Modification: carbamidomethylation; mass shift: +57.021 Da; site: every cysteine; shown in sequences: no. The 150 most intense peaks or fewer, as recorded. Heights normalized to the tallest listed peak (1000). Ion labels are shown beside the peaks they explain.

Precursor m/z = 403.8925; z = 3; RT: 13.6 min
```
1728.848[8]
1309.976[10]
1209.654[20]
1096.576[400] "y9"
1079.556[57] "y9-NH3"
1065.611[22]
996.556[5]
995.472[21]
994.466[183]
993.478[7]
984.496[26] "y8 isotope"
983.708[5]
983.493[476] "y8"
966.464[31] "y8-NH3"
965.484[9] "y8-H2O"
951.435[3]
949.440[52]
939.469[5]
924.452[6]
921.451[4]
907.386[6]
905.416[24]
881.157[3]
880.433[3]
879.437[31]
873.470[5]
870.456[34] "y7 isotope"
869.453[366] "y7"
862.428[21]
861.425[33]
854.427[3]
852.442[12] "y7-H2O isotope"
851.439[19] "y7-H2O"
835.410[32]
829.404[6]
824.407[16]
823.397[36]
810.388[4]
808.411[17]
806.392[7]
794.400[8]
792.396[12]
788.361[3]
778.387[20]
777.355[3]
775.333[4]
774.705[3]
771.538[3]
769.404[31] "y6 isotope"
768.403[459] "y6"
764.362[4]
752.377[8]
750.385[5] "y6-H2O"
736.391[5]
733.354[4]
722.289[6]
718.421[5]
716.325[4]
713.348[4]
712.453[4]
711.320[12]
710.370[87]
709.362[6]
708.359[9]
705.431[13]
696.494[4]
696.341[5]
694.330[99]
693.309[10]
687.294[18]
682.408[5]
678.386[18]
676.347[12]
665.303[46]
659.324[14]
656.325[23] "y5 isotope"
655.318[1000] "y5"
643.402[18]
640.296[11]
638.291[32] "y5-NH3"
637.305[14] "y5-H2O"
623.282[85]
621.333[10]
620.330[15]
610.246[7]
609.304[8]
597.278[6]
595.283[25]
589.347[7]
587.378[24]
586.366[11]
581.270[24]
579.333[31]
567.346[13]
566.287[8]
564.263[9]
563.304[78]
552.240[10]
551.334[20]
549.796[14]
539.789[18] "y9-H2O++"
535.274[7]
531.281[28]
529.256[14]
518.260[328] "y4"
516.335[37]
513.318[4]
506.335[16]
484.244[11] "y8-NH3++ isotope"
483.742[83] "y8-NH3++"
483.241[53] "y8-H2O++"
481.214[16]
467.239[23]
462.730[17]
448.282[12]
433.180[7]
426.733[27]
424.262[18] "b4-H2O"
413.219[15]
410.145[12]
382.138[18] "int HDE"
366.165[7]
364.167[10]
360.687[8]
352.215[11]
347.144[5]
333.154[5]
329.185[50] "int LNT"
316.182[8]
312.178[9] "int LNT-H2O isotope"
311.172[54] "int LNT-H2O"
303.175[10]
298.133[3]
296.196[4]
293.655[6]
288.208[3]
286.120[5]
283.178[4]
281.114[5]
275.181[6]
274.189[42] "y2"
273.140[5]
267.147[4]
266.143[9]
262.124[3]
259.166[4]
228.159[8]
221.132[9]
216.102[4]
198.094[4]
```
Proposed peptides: {"ILNTLHDEVR": 0.99}
PTMs: none
Calculated mass: 1208.6513 Da
Bond coverage: 7 of 9
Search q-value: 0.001
Protein match: Proteasome subunit alpha type-3 (AM587_10014140, W2GAZ9)
Location: 198-207
Organism: Phytophthora nicotianae

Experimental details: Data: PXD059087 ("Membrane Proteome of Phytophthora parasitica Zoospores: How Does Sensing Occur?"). The biological source of the sample is Phytophthora nicotianae. Experimental condition: material: zoospore flagella membrane fraction; time: zoospore stage; medium: V8 liquid medium, then 2% water agar for 7 days, zoospores released in water; extract: membrane-enriched (Mem-PER), SDS-PAGE gel band in-gel tryptic digest. Peptides were generated by digestion with trypsin. Tandem mass spectra were obtained on timsTOF Pro.